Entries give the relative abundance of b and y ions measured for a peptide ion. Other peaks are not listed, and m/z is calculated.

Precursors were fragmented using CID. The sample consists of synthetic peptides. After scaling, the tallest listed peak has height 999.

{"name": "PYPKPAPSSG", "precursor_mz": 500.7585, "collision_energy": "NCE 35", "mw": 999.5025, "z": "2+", "ms2": [[261.123, 270, "b2"], [347.156, 30, "y4"], [370.701, 40, "y8 2+"], [419.727, 20, "b8 2+"], [452.232, 30, "y9 2+"], [463.243, 60, "b9 2+"], [486.271, 20, "b4"], [515.246, 30, "y6"], [643.341, 10, "y7"], [654.361, 30, "b6"], [740.394, 999, "y8"], [751.414, 10, "b7"], [838.446, 10, "b8"], [903.457, 10, "y9"]]}

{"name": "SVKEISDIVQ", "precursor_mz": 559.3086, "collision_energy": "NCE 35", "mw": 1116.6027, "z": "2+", "ms2": [[187.108, 60, "b2"], [246.145, 230, "y2"], [315.203, 90, "b3"], [359.229, 80, "y3"], [436.740, 80, "b8 2+"], [444.245, 90, "b4"], [466.258, 70, "y8 2+"], [474.256, 140, "y4"], [486.274, 190, "b9 2+"], [515.793, 120, "y9 2+"], [644.361, 130, "b6"], [674.372, 70, "y6"], [759.388, 130, "b7"], [803.415, 70, "y7"], [872.472, 420, "b8"], [931.509, 80, "y8"], [971.541, 999, "b9"]]}

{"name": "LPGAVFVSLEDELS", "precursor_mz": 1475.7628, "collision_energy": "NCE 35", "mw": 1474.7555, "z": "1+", "ms2": [[585.340, 50, "b6"], [684.408, 210, "b7"], [771.440, 70, "b8"], [792.362, 10, "y7"], [884.524, 110, "b9"], [891.431, 20, "y8"], [1013.567, 200, "b10"], [1038.499, 40, "y9"], [1128.594, 380, "b11"], [1257.636, 789, "b12"], [1265.626, 30, "y12"], [1362.679, 60, "y13"], [1370.720, 999, "b13"]]}

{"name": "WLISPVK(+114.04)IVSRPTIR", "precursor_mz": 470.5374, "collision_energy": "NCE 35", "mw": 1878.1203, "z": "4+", "ms2": [[175.119, 20, "y1"], [243.655, 40, "y4 2+"], [276.840, 20, "y7 3+"], [300.171, 140, "b2"], [314.535, 10, "y8 3+"], [321.706, 10, "y5 2+"], [365.222, 190, "y6 2+"], [395.247, 370, "y9 3+"], [413.255, 40, "b3"], [414.756, 470, "y7 2+"], [428.270, 10, "y10 3+"], [460.621, 430, "y11 3+"], [486.303, 40, "y4"], [489.632, 310, "y12 3+"], [500.287, 30, "b4"], [526.319, 30, "b8 2+"], [527.326, 999, "y13 3+"], [565.021, 230, "y14 3+"], [569.010, 20, "b14 3+"], [575.853, 10, "b9 2+"], [592.367, 240, "y9 2+"], [597.340, 40, "b5"], [641.901, 30, "y10 2+"], [642.405, 20, "y5"], [690.428, 150, "y11 2+"], [696.408, 60, "b6"], [697.419, 30, "b11 2+"], [733.944, 60, "y12 2+"]]}

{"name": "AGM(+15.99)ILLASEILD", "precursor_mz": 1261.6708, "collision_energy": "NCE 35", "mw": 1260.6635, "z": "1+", "ms2": [[389.185, 10, "b4"], [502.269, 20, "b5"], [615.353, 60, "b6"], [686.391, 160, "b7"], [760.409, 30, "y7"], [773.423, 110, "b8"], [873.493, 10, "y8"], [902.465, 330, "b9"], [1015.549, 999, "b10"], [1128.633, 729, "b11"]]}

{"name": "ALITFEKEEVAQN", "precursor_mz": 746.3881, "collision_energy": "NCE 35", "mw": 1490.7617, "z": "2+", "ms2": [[261.119, 80, "y2"], [298.213, 50, "b3"], [332.156, 210, "y3"], [399.260, 70, "b4"], [431.225, 120, "y4"], [466.758, 10, "b8 2+"], [473.727, 10, "y8 2+"], [531.279, 40, "b9 2+"], [546.329, 110, "b5"], [547.262, 30, "y9 2+"], [560.267, 70, "y5"], [580.814, 350, "b10 2+"], [597.786, 50, "y10 2+"], [616.332, 470, "b11 2+"], [654.328, 120, "y11 2+"], [675.371, 170, "b6"], [680.361, 899, "b12 2+"], [689.310, 120, "y6"], [803.466, 60, "b7"], [817.405, 120, "y7"], [932.509, 110, "b8"], [946.448, 180, "y8"], [1061.551, 450, "b9"], [1093.516, 110, "y9"], [1160.620, 999, "b10"], [1194.564, 140, "y10"], [1231.657, 430, "b11"], [1307.648, 10, "y11"], [1359.715, 40, "b12"]]}

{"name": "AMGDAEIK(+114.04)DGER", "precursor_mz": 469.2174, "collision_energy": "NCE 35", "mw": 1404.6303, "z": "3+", "ms2": [[175.119, 70, "y1"], [203.085, 50, "b2"], [359.678, 50, "y5 2+"], [361.183, 30, "y3"], [416.220, 20, "y6 2+"], [446.170, 40, "b5"], [476.210, 30, "y4"], [516.259, 50, "y8 2+"], [573.773, 20, "y9 2+"], [575.213, 10, "b6"], [602.284, 999, "y10 2+"], [667.804, 80, "y11 2+"], [688.297, 10, "b7"], [718.348, 20, "y5"]]}

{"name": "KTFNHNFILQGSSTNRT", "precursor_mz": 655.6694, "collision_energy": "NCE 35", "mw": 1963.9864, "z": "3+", "ms2": [[276.167, 10, "y2"], [314.664, 10, "b5 2+"], [371.685, 20, "b6 2+"], [377.218, 10, "b3"], [390.210, 60, "y3"], [425.704, 90, "y8 2+"], [445.219, 220, "b7 2+"], [482.246, 100, "y9 2+"], [491.257, 140, "y4"], [501.761, 450, "b8 2+"], [538.788, 30, "y10 2+"], [558.303, 539, "b9 2+"], [578.289, 220, "y5"], [612.323, 60, "y11 2+"], [622.333, 729, "b10 2+"], [628.320, 80, "b5"], [665.321, 220, "y6"], [669.344, 10, "y12 2+"], [694.359, 190, "b12 2+"], [722.343, 999, "y7"], [737.873, 160, "y13 2+"], [742.363, 30, "b6"], [788.399, 70, "b14 2+"], [794.895, 20, "y14 2+"], [845.421, 30, "b15 2+"], [850.401, 519, "y8"], [868.429, 50, "y15 2+"], [889.432, 60, "b7"], [918.953, 230, "y16 2+"], [923.471, 70, "b16 2+"], [963.485, 310, "y9"], [1002.516, 180, "b8"], [1076.569, 40, "y10"], [1115.600, 120, "b9"]]}

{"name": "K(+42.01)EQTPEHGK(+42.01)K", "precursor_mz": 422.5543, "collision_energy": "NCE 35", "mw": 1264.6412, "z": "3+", "ms2": [[147.113, 40, "y1"], [256.153, 210, "y4 2+"], [300.155, 889, "b2"], [317.218, 20, "y2"], [320.674, 290, "y5 2+"], [369.201, 320, "y6 2+"], [374.240, 240, "y3"], [378.182, 20, "b6 2+"], [428.214, 40, "b3"], [446.712, 70, "b7 2+"], [475.222, 859, "b8 2+"], [483.754, 999, "y8 2+"], [511.299, 310, "y4"], [529.262, 130, "b4"], [548.275, 819, "y9 2+"], [560.275, 80, "b9 2+"], [626.314, 20, "b5"], [640.341, 40, "y5"], [737.394, 150, "y6"], [755.357, 40, "b6"], [838.442, 20, "y7"], [966.500, 20, "y8"]]}

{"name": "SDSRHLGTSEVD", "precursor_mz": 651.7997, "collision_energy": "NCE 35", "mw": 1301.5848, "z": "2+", "ms2": [[233.113, 20, "y2"], [427.709, 60, "b8 2+"], [446.199, 50, "b4"], [449.188, 10, "y4"], [471.225, 70, "b9 2+"], [535.747, 659, "b10 2+"], [550.770, 689, "y10 2+"], [583.258, 70, "b5"], [585.281, 999, "b11 2+"], [607.257, 110, "y6"], [608.284, 70, "y11 2+"], [696.342, 280, "b6"], [720.341, 40, "y7"], [753.364, 50, "b7"], [854.411, 80, "b8"], [857.400, 40, "y8"], [941.444, 20, "b9"], [1070.486, 50, "b10"]]}

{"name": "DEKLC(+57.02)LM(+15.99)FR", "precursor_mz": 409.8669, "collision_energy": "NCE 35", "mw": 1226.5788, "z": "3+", "ms2": [[175.119, 100, "y1"], [187.090, 10, "b3 2+"], [235.115, 50, "y3 2+"], [243.632, 20, "b4 2+"], [245.077, 130, "b2"], [291.657, 60, "y4 2+"], [322.187, 300, "y2"], [323.647, 130, "b5 2+"], [371.672, 170, "y5 2+"], [373.172, 70, "b3"], [380.189, 100, "b6 2+"], [428.214, 110, "y6 2+"], [453.707, 90, "b7 2+"], [469.223, 410, "y3"], [486.256, 60, "b4"], [492.262, 999, "y7 2+"], [527.241, 70, "b8 2+"], [556.783, 420, "y8 2+"], [582.307, 160, "y4"], [646.286, 110, "b5"], [742.337, 20, "y5"], [759.371, 20, "b6"]]}